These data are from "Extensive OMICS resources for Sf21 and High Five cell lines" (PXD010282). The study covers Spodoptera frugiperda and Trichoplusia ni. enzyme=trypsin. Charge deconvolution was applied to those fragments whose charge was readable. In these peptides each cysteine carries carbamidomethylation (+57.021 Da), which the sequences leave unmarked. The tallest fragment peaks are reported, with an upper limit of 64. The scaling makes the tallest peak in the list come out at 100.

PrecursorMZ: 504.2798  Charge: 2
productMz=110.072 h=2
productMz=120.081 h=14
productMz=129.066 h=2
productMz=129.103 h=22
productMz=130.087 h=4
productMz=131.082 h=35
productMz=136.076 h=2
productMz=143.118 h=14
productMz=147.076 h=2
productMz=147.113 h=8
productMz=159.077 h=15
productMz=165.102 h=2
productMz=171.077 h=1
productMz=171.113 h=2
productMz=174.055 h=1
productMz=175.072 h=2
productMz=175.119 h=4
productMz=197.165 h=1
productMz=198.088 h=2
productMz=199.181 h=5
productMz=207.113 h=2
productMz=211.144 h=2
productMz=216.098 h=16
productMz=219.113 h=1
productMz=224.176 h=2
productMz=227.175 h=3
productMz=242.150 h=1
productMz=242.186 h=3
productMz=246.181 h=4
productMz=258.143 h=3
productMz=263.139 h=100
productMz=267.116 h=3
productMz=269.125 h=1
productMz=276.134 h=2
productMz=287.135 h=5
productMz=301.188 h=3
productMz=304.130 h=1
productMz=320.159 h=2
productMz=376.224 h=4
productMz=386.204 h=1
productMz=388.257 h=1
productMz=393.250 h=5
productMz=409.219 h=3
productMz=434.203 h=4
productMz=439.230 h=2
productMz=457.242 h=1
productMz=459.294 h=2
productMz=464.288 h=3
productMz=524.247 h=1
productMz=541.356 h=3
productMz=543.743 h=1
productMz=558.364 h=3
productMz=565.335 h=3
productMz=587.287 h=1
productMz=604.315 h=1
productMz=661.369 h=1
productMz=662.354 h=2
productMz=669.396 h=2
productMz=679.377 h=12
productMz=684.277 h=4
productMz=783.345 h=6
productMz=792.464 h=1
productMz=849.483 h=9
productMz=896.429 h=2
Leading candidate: SAGINTAFVK
Match confidence: 0.99
Molecular formula: C45H74N12O14 | Theoretical neutral mass: 1006.5447 Da | Error: +0.3 ppm | Backbone bonds with an ion: 8 of 9 | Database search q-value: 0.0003 | Neutral mass: 1006.545 Da
Interpreted peaks:
productMz=110.072 h=2 label=none
productMz=120.081 h=14 label=immonium F
productMz=129.066 h=2 label=none
productMz=129.103 h=22 label=y1-18
productMz=130.087 h=4 label=y1-17
productMz=131.082 h=35 label=a2
productMz=136.076 h=2 label=none
productMz=143.118 h=14 label=none
productMz=147.076 h=2 label=none
productMz=147.113 h=8 label=y1
productMz=159.077 h=15 label=b2
productMz=165.102 h=2 label=none
productMz=171.077 h=1 label=none
productMz=171.113 h=2 label=none
productMz=174.055 h=1 label=none
productMz=175.072 h=2 label=none
productMz=175.119 h=4 label=none
productMz=197.165 h=1 label=none
productMz=198.088 h=2 label=b3-18
productMz=199.181 h=5 label=none
productMz=207.113 h=2 label=none
productMz=211.144 h=2 label=none
productMz=216.098 h=16 label=b3
productMz=219.113 h=1 label=none
productMz=224.176 h=2 label=none
productMz=227.175 h=3 label=none
productMz=242.150 h=1 label=int(AGI)
productMz=242.186 h=3 label=none
productMz=246.181 h=4 label=y2
productMz=258.143 h=3 label=none
productMz=263.139 h=100 label=none
productMz=267.116 h=3 label=none
productMz=269.125 h=1 label=int(NTA-18)
productMz=276.134 h=2 label=none
productMz=287.135 h=5 label=int(NTA)
productMz=301.188 h=3 label=none
productMz=304.130 h=1 label=none
productMz=320.159 h=2 label=int(TAF)
productMz=376.224 h=4 label=y3-17
productMz=386.204 h=1 label=int(GINT)
productMz=388.257 h=1 label=none
productMz=393.250 h=5 label=y3
productMz=409.219 h=3 label=none
productMz=434.203 h=4 label=int(NTAF)
productMz=439.230 h=2 label=none
productMz=457.242 h=1 label=none
productMz=459.294 h=2 label=none
productMz=464.288 h=3 label=y4
productMz=524.247 h=1 label=none
productMz=541.356 h=3 label=none
productMz=543.743 h=1 label=none
productMz=558.364 h=3 label=none
productMz=565.335 h=3 label=y5
productMz=587.287 h=1 label=none
productMz=604.315 h=1 label=none
productMz=661.369 h=1 label=y6-18
productMz=662.354 h=2 label=y6-17
productMz=669.396 h=2 label=none
productMz=679.377 h=12 label=y6
productMz=684.277 h=4 label=none
productMz=783.345 h=6 label=none
productMz=792.464 h=1 label=y7
productMz=849.483 h=9 label=y8
productMz=896.429 h=2 label=none